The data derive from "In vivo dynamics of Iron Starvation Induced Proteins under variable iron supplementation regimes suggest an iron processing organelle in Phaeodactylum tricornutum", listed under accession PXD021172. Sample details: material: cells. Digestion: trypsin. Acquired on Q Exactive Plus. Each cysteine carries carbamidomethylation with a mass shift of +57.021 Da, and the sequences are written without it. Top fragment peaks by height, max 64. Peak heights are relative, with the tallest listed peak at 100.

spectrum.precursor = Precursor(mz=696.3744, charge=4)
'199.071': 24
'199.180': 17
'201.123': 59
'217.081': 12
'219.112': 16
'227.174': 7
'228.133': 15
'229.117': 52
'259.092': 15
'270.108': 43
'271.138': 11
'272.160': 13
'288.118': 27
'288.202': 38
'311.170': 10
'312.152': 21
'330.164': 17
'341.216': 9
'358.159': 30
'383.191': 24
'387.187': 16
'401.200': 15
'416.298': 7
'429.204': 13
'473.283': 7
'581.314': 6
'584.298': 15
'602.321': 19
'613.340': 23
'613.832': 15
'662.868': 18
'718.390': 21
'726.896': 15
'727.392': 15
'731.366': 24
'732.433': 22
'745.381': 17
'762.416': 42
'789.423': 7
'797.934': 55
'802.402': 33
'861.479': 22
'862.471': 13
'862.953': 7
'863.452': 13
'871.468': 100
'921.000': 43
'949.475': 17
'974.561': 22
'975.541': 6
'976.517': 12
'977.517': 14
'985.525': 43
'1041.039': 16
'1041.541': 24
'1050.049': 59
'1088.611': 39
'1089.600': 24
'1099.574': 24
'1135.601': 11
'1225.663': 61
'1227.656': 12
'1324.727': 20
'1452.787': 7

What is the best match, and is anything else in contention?
ALLDTAVEEVFAAQVHNLEQSTLKR - 98%

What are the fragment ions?
416.298  y3
732.433  y6
861.479  y7
974.561  y8
1088.611  y9
1225.663  y10
613.340  y10++
1324.727  y11
662.868  y11++
1452.787  y12
726.896  y12++
762.416  y13++
797.934  y14++
871.468  y15++
581.314  y15+++
921.000  y16++
985.525  y17++
1050.049  y18++
1099.574  y19++
1041.541  b10
718.390  y12-NH3++
789.423  y14-NH3++
862.471  y15-H2O++
862.953  y15-NH3++
976.517  y17-H2O++
1041.039  y18-H2O++
199.071  int. DT-H2O
199.180  int. LL-CO
217.081  int. DT
219.112  int. FA
227.174  int. LL
228.133  int. QV
259.092  int. EE
270.108  int. DTA-H2O
271.138  int. AAQ
272.160  int. TAV
288.118  int. DTA
312.152  int. LDT-H2O
330.164  int. LDT
358.159  int. VEE
387.187  int. DTAV
401.200  int. LDTA
727.392  y12++ isotope
863.452  y15-NH3++ isotope
Probable co-eluting peptide: DLQNLLVDETFAEEINAR [z=3] - b2 229.117, y4 473.283, b5 584.298, y5 602.321, y6 731.366, y7 802.402, y8 949.475